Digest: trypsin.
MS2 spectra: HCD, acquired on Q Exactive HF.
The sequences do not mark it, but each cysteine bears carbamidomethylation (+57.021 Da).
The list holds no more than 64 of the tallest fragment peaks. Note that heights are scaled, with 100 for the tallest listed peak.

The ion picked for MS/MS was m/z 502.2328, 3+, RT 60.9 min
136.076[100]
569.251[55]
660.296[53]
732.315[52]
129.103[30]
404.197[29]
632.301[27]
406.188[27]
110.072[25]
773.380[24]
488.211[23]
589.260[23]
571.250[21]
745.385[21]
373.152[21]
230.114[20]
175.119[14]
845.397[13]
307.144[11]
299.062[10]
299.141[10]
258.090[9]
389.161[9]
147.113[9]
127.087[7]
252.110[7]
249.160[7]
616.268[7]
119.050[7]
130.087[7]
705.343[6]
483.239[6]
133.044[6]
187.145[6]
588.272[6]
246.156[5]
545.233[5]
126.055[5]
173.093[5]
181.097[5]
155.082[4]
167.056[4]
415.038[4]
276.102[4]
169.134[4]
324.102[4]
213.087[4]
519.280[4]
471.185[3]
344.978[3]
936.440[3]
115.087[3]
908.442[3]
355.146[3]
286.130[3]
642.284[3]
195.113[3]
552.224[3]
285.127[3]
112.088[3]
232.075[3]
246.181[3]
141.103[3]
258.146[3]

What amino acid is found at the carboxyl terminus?
Residue: arginine (R).

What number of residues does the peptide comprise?
12 amino acid residues.

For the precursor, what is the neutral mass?
1503.677 Da, from (m/z − 1.00728) × 3.

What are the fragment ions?
136.076 -> Imm-Y, 569.251 -> y(4), 660.296 -> b(6), 732.315 -> y(5), 632.301 -> a(6), 406.188 -> y(3), 773.380 -> b(7), 488.211 -> b(4), 589.260 -> b(5), 571.250 -> b(5)-H2O, 745.385 -> a(7), 175.119 -> y(1), 845.397 -> y(6), 389.161 -> y(3)-NH3, 133.044 -> Imm-C(cam), 246.156 -> y(2), 173.093 -> internal TA, 155.082 -> internal TA-H2O, 324.102 -> internal YC, 471.185 -> b(4)-NH3, 936.440 -> b(8), 286.130 -> b(5)-H2O(2+), 642.284 -> b(6)-H2O, 552.224 -> y(4)-NH3, 285.127 -> y(4)(2+), 112.088 -> Imm-R-NH3, 232.075 -> internal CA

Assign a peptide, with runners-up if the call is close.
RSEDTALYYCAR
ID confidence: 0.85
Not ruled out: RSEDTAIYYCAR - 0.10

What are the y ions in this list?
y1, y2, y3, y4, y5 and y6.

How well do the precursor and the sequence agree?
Error -0.7 ppm vs. calculated m/z 502.2332.

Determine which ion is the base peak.
The annotation at m/z 136.076 is Imm-Y, which stands for the immonium ion of tyrosine.